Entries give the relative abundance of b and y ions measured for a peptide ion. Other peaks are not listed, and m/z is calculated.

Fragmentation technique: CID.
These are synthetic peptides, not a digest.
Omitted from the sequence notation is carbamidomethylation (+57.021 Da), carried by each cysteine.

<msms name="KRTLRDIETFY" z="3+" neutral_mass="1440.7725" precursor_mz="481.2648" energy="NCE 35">
<MZ>143.105 182.081 250.171 285.203 328.222 329.150 385.735 430.197 442.277 472.230 499.335 506.799 557.322 559.240 579.295 630.857 657.346 672.324 770.463 787.351 1113.637 1260.706</MZ>
<I>1 11 1 1 1 2 2 1 1 3 1 3 5 1 1 100 1 1 1 1 1 1</I>
<annotation>"b(2)++" "y(1)" "b(4)++" "b(2)" "b(5)++" "y(2)" "b(6)++" "y(3)" "b(7)++" "y(7)++" "b(4)" "b(8)++" "b(9)++" "y(4)" "y(9)++" "b(10)++" "y(10)++" "y(5)" "b(6)" "y(6)" "b(9)" "b(10)"</annotation>
</msms>

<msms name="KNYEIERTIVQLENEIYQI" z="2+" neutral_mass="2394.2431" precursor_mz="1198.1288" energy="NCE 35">
<MZ>406.208 423.224 535.251 536.308 574.309 623.843 648.335 665.350 687.872 744.414 777.378 779.393 865.957 874.465 908.436 930.479 931.007 933.479 987.021 1021.520 1034.526 1068.552 1132.582 1134.081 1147.611 1149.579 1246.679 1248.647 1361.731 1374.738 1462.779 1487.822 1616.864 1618.880 1730.907 1747.922 1859.950 1861.007 1973.034 1990.049</MZ>
<I>4 4 3 2 1 1 4 4 2 10 6 5 11 6 4 30 30 15 65 10 13 90 100 13 32 24 96 6 1 46 2 55 34 10 7 13 9 9 13 2</I>
<annotation>"b(3)" "y(3)" "b(4)" "y(4)" "b(9)++" "b(10)++" "b(5)" "y(5)" "b(11)++" "b(12)++" "b(6)" "y(6)" "b(14)++" "y(14)++" "y(7)" "b(15)++" "y(15)++" "b(7)" "b(16)++" "y(8)" "b(8)" "b(17)++" "b(18)++" "y(18)++" "b(9)" "y(9)" "b(10)" "y(10)" "y(11)" "b(11)" "y(12)" "b(12)" "b(13)" "y(13)" "b(14)" "y(14)" "b(15)" "y(15)" "b(16)" "y(16)"</annotation>
</msms>

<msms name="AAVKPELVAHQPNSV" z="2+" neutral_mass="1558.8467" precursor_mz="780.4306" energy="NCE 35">
<MZ>242.150 319.161 355.216 370.245 416.214 426.222 440.269 467.298 482.764 508.798 544.273 547.285 572.827 595.812 596.340 621.354 659.859 678.375 681.331 709.394 709.424 721.891 744.912 752.369 808.493 851.437 879.530 964.521 1016.589 1093.564 1144.647 1190.616 1241.700 1318.711 1355.743</MZ>
<I>1 1 1 2 29 1 1 1 1 4 9 1 16 4 1 2 21 17 19 17 17 25 4 24 17 12 15 4 28 3 81 100 1 1 1</I>
<annotation>"b(3)" "y(3)" "b(7)++" "b(4)" "y(4)" "y(8)++" "b(9)++" "b(5)" "y(9)++" "b(10)++" "y(5)" "y(10)++" "b(11)++" "y(11)++" "b(6)" "b(12)++" "y(12)++" "b(13)++" "y(6)" "y(13)++" "b(7)" "b(14)++" "y(14)++" "y(7)" "b(8)" "y(8)" "b(9)" "y(9)" "b(10)" "y(10)" "b(11)" "y(11)" "b(12)" "y(12)" "b(13)"</annotation>
</msms>

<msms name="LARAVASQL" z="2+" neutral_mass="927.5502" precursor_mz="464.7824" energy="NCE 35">
<MZ>132.102 185.128 256.171 260.160 291.690 335.206 341.230 347.193 372.722 399.235 408.240 412.267 418.230 511.335 517.298 582.372 588.335 669.404 744.436 797.463 815.473</MZ>
<I>1 2 1 12 2 8 16 23 1 100 2 6 25 51 3 51 5 29 5 35 2</I>
<annotation>"y(1)" "b(2)" "b(5)++" "y(2)" "b(6)++" "b(7)++" "b(3)" "y(3)" "y(7)++" "b(8)++" "y(8)++" "b(4)" "y(4)" "b(5)" "y(5)" "b(6)" "y(6)" "b(7)" "y(7)" "b(8)" "y(8)"</annotation>
</msms>

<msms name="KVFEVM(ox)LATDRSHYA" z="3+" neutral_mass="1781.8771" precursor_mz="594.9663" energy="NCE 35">
<MZ>188.123 228.171 239.108 253.118 302.179 317.159 374.672 375.239 375.696 390.177 425.196 432.238 460.715 467.757 477.209 504.282 517.257 518.281 575.794 603.350 633.310 640.309 653.845 697.361 704.830 748.337 750.385 765.890 778.364 827.898 847.422 849.385 863.470 920.422 934.507 1033.506 1035.554 1150.581 1180.542 1279.610 1306.682 1393.714</MZ>
<I>1 2 1 11 1 5 1 3 3 2 3 1 2 1 2 2 3 2 2 3 4 12 3 4 11 5 5 86 100 95 2 13 3 5 1 2 1 2 1 1 1 1</I>
<annotation>"b(3)++" "b(2)" "y(4)++" "y(2)" "b(5)++" "y(5)++" "y(6)++" "b(3)" "b(6)++" "y(3)" "y(7)++" "b(7)++" "y(8)++" "b(8)++" "y(4)" "b(4)" "y(9)++" "b(9)++" "b(10)++" "b(5)" "y(5)" "y(11)++" "b(11)++" "b(12)++" "y(12)++" "y(6)" "b(6)" "b(13)++" "y(13)++" "y(14)++" "b(14)++" "y(7)" "b(7)" "y(8)" "b(8)" "y(9)" "b(9)" "b(10)" "y(10)" "y(11)" "b(11)" "b(12)"</annotation>
</msms>

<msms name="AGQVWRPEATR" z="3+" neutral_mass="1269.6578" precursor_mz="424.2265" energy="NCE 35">
<MZ>129.066 138.587 174.106 175.119 257.124 276.167 287.153 347.204 349.690 356.193 365.204 398.217 458.243 462.738 476.246 498.257 507.778 542.272 571.807 573.299 600.318 698.373 915.480</MZ>
<I>4 1 1 1 23 1 5 2 26 22 24 2 100 1 1 1 75 5 29 23 20 1 1</I>
<annotation>"b(2)" "y(2)++" "y(3)++" "y(1)" "b(3)" "y(2)" "y(5)++" "y(3)" "b(6)++" "b(4)" "y(6)++" "b(7)++" "y(7)++" "b(8)++" "y(4)" "b(9)++" "y(8)++" "b(5)" "y(9)++" "y(5)" "y(10)++" "b(6)" "y(7)"</annotation>
</msms>

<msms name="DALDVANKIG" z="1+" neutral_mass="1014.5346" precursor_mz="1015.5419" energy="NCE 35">
<MZ>300.155 317.218 415.182 431.261 502.298 514.251 585.288 601.367 699.331 716.394 827.426 829.478 900.515 940.510</MZ>
<I>1 1 4 3 5 7 9 6 8 3 13 2 6 100</I>
<annotation>"b(3)" "y(3)" "b(4)" "y(4)" "y(5)" "b(5)" "b(6)" "y(6)" "b(7)" "y(7)" "b(8)" "y(8)" "y(9)" "b(9)"</annotation>
</msms>

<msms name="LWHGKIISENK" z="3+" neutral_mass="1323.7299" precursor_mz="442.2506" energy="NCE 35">
<MZ>131.081 147.113 219.118 239.119 247.629 261.156 295.661 300.171 311.677 352.203 368.219 390.198 416.250 424.761 437.230 444.761 468.277 477.230 494.251 513.291 532.798 589.819 590.314 606.330 622.346 703.398 735.430 831.493 848.514 888.515 935.546</MZ>
<I>1 1 1 1 1 13 3 18 3 3 7 1 2 15 2 1 1 28 1 100 8 4 16 22 7 5 4 1 1 2 1</I>
<annotation>"y(2)++" "y(1)" "b(3)++" "y(4)++" "b(4)++" "y(2)" "y(5)++" "b(2)" "b(5)++" "y(6)++" "b(6)++" "y(3)" "y(7)++" "b(7)++" "b(3)" "y(8)++" "b(8)++" "y(4)" "b(4)" "y(9)++" "b(9)++" "b(10)++" "y(5)" "y(10)++" "b(5)" "y(6)" "b(6)" "y(7)" "b(7)" "y(8)" "b(8)"</annotation>
</msms>

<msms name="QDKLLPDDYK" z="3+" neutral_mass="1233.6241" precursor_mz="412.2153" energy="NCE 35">
<MZ>147.113 186.598 213.105 243.140 244.093 270.619 299.682 310.176 319.145 348.208 372.188 375.687 405.721 425.203 432.229 463.235 485.272 496.277 540.230 544.767 553.790 598.356 637.283 695.409 750.367 810.436 863.451 925.463</MZ>
<I>1 1 1 1 1 1 33 92 100 3 1 4 3 2 1 42 7 8 6 2 7 23 69 1 1 1 1 1</I>
<annotation>"y(1)" "b(3)++" "y(3)++" "b(4)++" "b(2)" "y(4)++" "b(5)++" "y(2)" "y(5)++" "b(6)++" "b(3)" "y(6)++" "b(7)++" "y(3)" "y(7)++" "b(8)++" "b(4)" "y(8)++" "y(4)" "b(9)++" "y(9)++" "b(5)" "y(5)" "b(6)" "y(6)" "b(7)" "y(7)" "b(8)"</annotation>
</msms>

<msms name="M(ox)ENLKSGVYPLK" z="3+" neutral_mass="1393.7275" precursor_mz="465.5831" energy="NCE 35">
<MZ>147.113 179.128 260.660 277.085 310.194 316.657 338.705 357.250 360.173 382.221 388.684 391.128 438.218 446.269 502.811 504.212 519.750 520.313 559.832 568.276 619.381 624.353 624.818 632.307 676.403 719.339 763.435 776.361 875.429 891.530 1038.492</MZ>
<I>9 4 23 13 4 8 5 67 4 26 5 9 66 41 25 36 6 98 100 15 15 44 44 11 21 4 39 4 6 1 5</I>
<annotation>"y(1)" "y(3)++" "y(4)++" "b(2)" "y(5)++" "b(5)++" "y(6)++" "y(3)" "b(6)++" "y(7)++" "b(7)++" "b(3)" "b(8)++" "y(8)++" "y(9)++" "b(4)" "b(9)++" "y(4)" "y(10)++" "b(10)++" "y(5)" "y(11)++" "b(11)++" "b(5)" "y(6)" "b(6)" "y(7)" "b(7)" "b(8)" "y(8)" "b(9)"</annotation>
</msms>

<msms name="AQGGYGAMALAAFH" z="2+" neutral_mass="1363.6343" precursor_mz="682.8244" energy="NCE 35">
<MZ>200.103 303.145 314.146 374.182 380.694 445.219 477.209 534.231 558.303 583.277 605.268 629.341 736.308 760.381 807.345 831.418 888.440 920.429 991.467 1051.503 1062.504 1108.524 1165.546 1209.572</MZ>
<I>6 12 11 25 3 19 23 10 43 12 9 63 20 55 25 5 100 15 15 11 3 3 59 17</I>
<annotation>"b(2)" "y(2)" "b(4)" "y(3)" "y(7)++" "y(4)" "b(5)" "b(6)" "y(5)" "y(12)++" "b(7)" "y(6)" "b(8)" "y(7)" "b(9)" "y(8)" "y(9)" "b(10)" "b(11)" "y(10)" "b(12)" "y(11)" "y(12)" "b(13)"</annotation>
</msms>

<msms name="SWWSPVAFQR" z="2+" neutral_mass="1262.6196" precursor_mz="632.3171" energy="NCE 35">
<MZ>274.119 303.178 359.206 450.246 460.198 495.761 521.283 547.230 588.801 620.352 644.283 717.404 743.351 804.436 814.388 961.457 990.516 1089.515</MZ>
<I>42 6 3 12 26 19 11 38 2 3 1 78 8 73 6 7 100 5</I>
<annotation>"b(2)" "y(2)" "y(6)++" "y(3)" "b(3)" "y(8)++" "y(4)" "b(4)" "y(9)++" "y(5)" "b(5)" "y(6)" "b(6)" "y(7)" "b(7)" "b(8)" "y(8)" "b(9)"</annotation>
</msms>

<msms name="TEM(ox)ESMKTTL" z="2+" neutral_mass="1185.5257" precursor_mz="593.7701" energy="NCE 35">
<MZ>231.098 233.150 297.170 334.197 378.133 405.207 427.175 462.292 477.699 478.725 507.176 528.223 543.246 594.208 680.365 725.248 809.407 853.343 954.391 956.443 1055.438 1085.485</MZ>
<I>27 24 1 12 11 5 4 64 12 100 23 76 11 1 44 37 39 23 52 75 30 1</I>
<annotation>"b(2)" "y(2)" "y(5)++" "y(3)" "b(3)" "y(7)++" "b(7)++" "y(4)" "b(8)++" "y(8)++" "b(4)" "b(9)++" "y(9)++" "b(5)" "y(6)" "b(6)" "y(7)" "b(7)" "b(8)" "y(8)" "b(9)" "y(9)"</annotation>
</msms>

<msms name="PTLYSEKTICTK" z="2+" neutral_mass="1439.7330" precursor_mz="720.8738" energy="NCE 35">
<MZ>248.160 312.192 408.191 410.216 440.234 475.255 483.750 517.282 521.275 562.287 565.282 597.297 621.824 622.323 647.821 672.347 691.330 750.418 819.425 879.460 920.472 966.492 1033.556 1129.556 1193.587 1242.640 1294.635 1343.688</MZ>
<I>7 7 22 1 2 14 13 4 11 5 10 3 100 100 4 33 13 30 9 21 8 71 19 54 12 16 8 3</I>
<annotation>"y(2)" "b(3)" "y(3)" "b(7)++" "y(7)++" "b(4)" "y(8)++" "b(9)++" "y(4)" "b(5)" "y(9)++" "b(10)++" "y(10)++" "y(5)" "b(11)++" "y(11)++" "b(6)" "y(6)" "b(7)" "y(7)" "b(8)" "y(8)" "b(9)" "y(9)" "b(10)" "y(10)" "b(11)" "y(11)"</annotation>
</msms>